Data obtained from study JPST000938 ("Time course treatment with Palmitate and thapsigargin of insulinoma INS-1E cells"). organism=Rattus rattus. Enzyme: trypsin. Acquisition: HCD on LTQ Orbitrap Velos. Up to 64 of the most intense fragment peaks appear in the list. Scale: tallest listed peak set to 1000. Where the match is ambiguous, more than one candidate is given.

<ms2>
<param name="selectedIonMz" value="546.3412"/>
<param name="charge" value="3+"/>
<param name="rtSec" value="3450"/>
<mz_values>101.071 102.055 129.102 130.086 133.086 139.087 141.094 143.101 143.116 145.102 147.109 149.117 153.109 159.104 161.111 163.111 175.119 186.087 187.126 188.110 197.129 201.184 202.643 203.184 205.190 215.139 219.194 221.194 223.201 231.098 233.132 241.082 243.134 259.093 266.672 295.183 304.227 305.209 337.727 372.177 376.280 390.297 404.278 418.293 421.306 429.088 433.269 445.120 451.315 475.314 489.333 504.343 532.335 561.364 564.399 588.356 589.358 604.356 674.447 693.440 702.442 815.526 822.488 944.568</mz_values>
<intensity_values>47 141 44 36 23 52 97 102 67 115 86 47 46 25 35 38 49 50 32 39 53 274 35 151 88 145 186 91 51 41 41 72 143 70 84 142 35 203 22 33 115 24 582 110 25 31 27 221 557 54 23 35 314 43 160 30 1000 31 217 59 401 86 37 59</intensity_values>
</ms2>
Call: (+304.21)-VQGILEELK(+304.21) (prob. 0.99)
PTMs: an iTRAQ 8-plex tag on the N-terminus and an iTRAQ 8-plex tag on K9; Molecular formula: C60[13C]14H129N17[15N]2O21; Mass error: -0.2 ppm; Explained intensity: 63%; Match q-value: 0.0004; Neutral mass: 1636.002 Da; Order not shown by the fragments: none
Identified fragments:
m/z 101.071: immonium Q
m/z 102.055: immonium E
m/z 186.087: int(QG)
m/z 215.139: int(LE-CO)
m/z 231.098: int(EE-CO)
m/z 241.082: int(EE-H2O)
m/z 243.134: int(LE)
m/z 259.093: int(EE)
m/z 305.209: intact tag
m/z 372.177: int(LEE)
m/z 376.280: a1
m/z 404.278: b1
m/z 451.315: y1
m/z 504.343: a2
m/z 532.335: b2
m/z 561.364: a3
m/z 564.399: y2
m/z 589.358: b3
m/z 674.447: a4
m/z 693.440: y3
m/z 702.442: b4
m/z 815.526: b5
m/z 822.488: y4
m/z 944.568: b6